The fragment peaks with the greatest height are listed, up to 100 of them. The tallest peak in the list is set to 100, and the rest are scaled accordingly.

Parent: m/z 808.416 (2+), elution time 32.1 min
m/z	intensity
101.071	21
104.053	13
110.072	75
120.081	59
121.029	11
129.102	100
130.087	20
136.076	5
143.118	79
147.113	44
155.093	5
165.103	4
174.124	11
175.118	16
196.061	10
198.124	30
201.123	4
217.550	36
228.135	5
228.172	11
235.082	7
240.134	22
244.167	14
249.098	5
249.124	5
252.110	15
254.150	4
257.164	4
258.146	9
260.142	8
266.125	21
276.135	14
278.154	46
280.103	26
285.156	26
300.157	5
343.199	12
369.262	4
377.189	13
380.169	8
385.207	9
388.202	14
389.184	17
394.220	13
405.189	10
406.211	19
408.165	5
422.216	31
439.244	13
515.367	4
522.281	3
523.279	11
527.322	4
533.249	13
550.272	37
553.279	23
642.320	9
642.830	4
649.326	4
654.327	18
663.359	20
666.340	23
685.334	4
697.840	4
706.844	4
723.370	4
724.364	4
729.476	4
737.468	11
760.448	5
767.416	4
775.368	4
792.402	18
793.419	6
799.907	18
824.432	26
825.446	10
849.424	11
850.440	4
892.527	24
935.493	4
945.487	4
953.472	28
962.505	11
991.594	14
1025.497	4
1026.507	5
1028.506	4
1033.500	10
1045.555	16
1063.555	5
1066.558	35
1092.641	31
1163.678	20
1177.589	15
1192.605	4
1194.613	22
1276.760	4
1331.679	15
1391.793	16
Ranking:
1. [Carbamidomethyl]-LNHQLEGLTFQMK [85%]
2. none of these [15%]
Calculated mass: 1614.8188 Da | Protein match: Apolipoprotein A-IV (APOA4, P06727) | Organism: Homo sapiens | Neutral mass: 1614.817 Da
Ion assignments: 101.071 Imm-Q, 104.053 Imm-M, 110.072 Imm-H, 120.081 Imm-F, 129.102 y(1)-H2O, 130.087 y(1)-NH3, 143.118 a(1), 147.113 y(1), 249.124 int(TF), 252.110 int(NH), 257.164 a(2), 260.142 y(2)-H2O, 266.125 int(HQ), 276.135 int(FQ), 278.154 y(2), 285.156 b(2), 300.157 int(LEG), 380.169 int(NHQ), 388.202 y(3)-H2O, 389.184 y(3)-NH3, 394.220 a(3), 405.189 b(3)-NH3, 406.211 y(3), 422.216 b(3), 522.281 a(4), 523.279 b(9)-H2O²⁺, 533.249 b(4)-NH3, 550.272 b(4), 553.279 y(4), 654.327 y(5), 663.359 b(5), 666.340 y(11)²⁺, 723.370 y(12)²⁺, 767.416 y(6), 775.368 b(6)-NH3, 792.402 b(6), 799.907 p-NH3²⁺, 824.432 y(7), 849.424 b(7), 945.487 b(8)-NH3, 953.472 y(8), 962.505 b(8), 1045.555 b(9)-H2O, 1063.555 b(9), 1066.558 y(9), 1177.589 y(10)-NH3, 1192.605 b(10)-H2O, 1194.613 y(10), 1331.679 y(11)

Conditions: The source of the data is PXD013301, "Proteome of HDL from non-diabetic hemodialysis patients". Organism: Homo sapiens. The study characterises the protein composition of HDL particles isolated from plasma of non-diabetic hemodialysis patients and compares it with HDL from healthy potential kidney donors. Label-free quantification identifies HDL proteins that are more or less abundant in hemodialysis patients. Experimental condition: material: HDL from plasma; clinical group: hemodialysis, non-diabetic. Proteins were cut into peptides with trypsin. The instrument was Q Exactive.